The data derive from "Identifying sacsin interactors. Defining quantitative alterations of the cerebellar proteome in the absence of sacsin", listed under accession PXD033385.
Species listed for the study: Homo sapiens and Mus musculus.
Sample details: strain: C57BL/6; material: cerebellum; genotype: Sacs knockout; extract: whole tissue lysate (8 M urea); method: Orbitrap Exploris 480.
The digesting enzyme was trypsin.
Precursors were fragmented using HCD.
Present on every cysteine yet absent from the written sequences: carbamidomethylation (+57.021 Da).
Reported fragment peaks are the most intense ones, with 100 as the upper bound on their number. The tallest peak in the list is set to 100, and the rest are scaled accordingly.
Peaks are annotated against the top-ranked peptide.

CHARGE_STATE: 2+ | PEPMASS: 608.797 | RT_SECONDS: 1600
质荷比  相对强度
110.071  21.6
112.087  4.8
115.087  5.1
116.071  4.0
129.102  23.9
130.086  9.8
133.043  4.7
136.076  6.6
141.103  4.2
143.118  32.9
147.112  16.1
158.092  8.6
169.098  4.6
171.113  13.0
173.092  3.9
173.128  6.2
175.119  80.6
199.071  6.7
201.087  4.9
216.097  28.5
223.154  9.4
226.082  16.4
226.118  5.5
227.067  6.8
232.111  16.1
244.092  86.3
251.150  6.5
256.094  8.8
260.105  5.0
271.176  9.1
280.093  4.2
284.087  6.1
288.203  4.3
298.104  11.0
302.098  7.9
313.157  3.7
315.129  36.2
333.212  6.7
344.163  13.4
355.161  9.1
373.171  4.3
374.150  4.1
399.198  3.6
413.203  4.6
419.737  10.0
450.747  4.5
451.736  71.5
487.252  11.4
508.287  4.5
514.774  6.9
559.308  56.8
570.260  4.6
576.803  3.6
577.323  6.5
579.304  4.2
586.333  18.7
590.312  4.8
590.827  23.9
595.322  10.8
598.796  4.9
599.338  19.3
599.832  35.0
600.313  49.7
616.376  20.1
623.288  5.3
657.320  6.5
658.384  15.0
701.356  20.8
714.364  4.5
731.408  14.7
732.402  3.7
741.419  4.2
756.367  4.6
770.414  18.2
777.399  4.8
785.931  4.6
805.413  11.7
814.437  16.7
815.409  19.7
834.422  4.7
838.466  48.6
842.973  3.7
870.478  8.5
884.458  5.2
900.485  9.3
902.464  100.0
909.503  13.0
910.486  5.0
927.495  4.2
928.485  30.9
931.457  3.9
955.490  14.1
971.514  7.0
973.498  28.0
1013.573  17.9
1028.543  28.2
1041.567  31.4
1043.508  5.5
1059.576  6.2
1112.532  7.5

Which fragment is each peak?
{"y1-H2O+": 129.102, "y1-NH3+": 130.086, "y1+": 147.112, "a2+": 216.097, "b2-H2O+": 226.082, "b2-NH3+": 227.067, "b2+": 244.092, "b3-NH3+": 298.104, "b3+": 315.129, "y3+": 333.212, "internal PM[Oxidation]V": 344.163, "internal VPES": 413.203, "y8-CH4SO++": 419.737, "y8++": 451.736, "y9++": 487.252, "y5+": 559.308, "internal PM[Oxidation]VPE": 570.260, "y7+": 805.413, "y8-CH4SO+": 838.466, "y8-H2O+": 884.458, "y8+": 902.464, "y9-CH4SO+": 909.503, "y9-H2O+": 955.490, "y9+": 973.498}

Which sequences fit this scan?
NEAPM[Oxidation]VPESVK
Estimated confidence: 99%

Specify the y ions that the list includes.
y1, y3, y5, y7, y8 and y9.

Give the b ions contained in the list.
b2 and b3.

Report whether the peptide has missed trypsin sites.
Zero missed sites.